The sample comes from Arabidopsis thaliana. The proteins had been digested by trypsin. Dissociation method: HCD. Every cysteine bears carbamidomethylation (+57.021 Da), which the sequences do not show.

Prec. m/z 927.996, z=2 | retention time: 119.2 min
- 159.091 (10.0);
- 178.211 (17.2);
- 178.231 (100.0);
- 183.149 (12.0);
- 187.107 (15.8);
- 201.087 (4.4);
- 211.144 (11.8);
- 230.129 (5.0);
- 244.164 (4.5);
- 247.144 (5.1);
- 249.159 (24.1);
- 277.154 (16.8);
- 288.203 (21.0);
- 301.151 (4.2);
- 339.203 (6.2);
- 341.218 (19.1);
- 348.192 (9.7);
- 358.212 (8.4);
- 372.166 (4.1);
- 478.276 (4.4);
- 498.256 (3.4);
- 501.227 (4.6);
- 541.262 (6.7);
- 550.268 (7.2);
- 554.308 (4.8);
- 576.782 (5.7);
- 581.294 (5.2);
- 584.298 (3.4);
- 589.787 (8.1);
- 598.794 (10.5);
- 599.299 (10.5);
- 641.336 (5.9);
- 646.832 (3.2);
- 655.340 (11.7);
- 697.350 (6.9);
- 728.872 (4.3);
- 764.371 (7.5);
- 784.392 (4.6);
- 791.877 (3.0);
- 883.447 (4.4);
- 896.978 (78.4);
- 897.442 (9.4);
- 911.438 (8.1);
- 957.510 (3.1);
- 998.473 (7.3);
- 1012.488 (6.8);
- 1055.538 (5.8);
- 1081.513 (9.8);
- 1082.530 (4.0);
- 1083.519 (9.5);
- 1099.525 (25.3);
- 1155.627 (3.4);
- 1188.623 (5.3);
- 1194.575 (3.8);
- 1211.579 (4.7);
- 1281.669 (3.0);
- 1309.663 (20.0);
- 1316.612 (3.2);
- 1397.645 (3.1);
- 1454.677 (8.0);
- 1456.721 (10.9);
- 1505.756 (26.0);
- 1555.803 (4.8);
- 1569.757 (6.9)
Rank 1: AEDGKPVSVDTPLFVIAP
Chance of being right: 0.99
Modified residues: none; Elemental formula: C85H135N19O27; Calculated monoisotopic mass: 1853.9775 Da; Bonds covered: 12 of 17; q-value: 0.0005; Residues the ladder does not order: A1-E2, D3-K5, P6-V7, A17-P18
Assignments: 187.107 -> y2; 201.087 -> b2; 301.151 -> int. DGK; 358.212 -> int. PLF; 498.256 -> int. PVSVD; 501.227 -> b5; 541.262 -> b11-H2O++; 550.268 -> b11++; 589.787 -> b12-H2O++; 598.794 -> b12++; 599.299 -> int. PVSVDT; 646.832 -> b13-NH3++; 655.340 -> b13++; 697.350 -> b7; 728.872 -> b14++; 784.392 -> b8; 883.447 -> b9; 998.473 -> b10; 1081.513 -> b11-H2O; 1099.525 -> b11; 1281.669 -> a13; 1309.663 -> b13; 1456.721 -> b14; 1555.803 -> b15